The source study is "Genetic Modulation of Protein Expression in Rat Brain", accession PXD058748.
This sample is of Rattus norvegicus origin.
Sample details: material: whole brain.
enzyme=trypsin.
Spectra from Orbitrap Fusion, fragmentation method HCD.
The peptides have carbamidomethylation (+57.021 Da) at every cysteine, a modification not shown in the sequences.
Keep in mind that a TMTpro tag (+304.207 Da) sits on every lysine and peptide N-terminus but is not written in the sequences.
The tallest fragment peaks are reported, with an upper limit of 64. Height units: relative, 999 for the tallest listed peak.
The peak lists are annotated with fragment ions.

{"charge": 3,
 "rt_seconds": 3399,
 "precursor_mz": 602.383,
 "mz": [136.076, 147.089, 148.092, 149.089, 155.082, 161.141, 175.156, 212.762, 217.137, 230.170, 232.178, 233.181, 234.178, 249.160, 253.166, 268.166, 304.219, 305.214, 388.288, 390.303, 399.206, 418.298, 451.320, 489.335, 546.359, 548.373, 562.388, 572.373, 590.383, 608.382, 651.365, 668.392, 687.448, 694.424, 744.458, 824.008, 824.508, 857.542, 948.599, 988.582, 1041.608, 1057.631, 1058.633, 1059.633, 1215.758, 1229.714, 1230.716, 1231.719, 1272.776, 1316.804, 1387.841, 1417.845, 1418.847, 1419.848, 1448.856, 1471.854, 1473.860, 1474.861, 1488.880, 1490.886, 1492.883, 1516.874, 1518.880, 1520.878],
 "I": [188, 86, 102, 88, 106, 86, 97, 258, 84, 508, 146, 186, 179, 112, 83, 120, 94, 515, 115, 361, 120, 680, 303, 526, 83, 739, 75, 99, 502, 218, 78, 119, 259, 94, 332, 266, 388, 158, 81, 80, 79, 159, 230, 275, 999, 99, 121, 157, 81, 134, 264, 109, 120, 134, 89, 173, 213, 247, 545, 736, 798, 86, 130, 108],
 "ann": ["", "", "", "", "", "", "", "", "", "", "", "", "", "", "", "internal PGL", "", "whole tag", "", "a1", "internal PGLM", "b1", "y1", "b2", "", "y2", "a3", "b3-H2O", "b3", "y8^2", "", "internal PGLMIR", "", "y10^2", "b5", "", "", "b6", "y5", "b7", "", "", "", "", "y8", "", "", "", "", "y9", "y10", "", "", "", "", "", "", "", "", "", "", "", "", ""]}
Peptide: LATPGLMIRPK [confident]
PTMs: only the fixed ones | Molecular formula: C70[13C]14H147N17[15N]4O19S | Monoisotopic mass: 1804.1254 Da | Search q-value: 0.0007 | Order taken from the database: P4-G5, I8-R9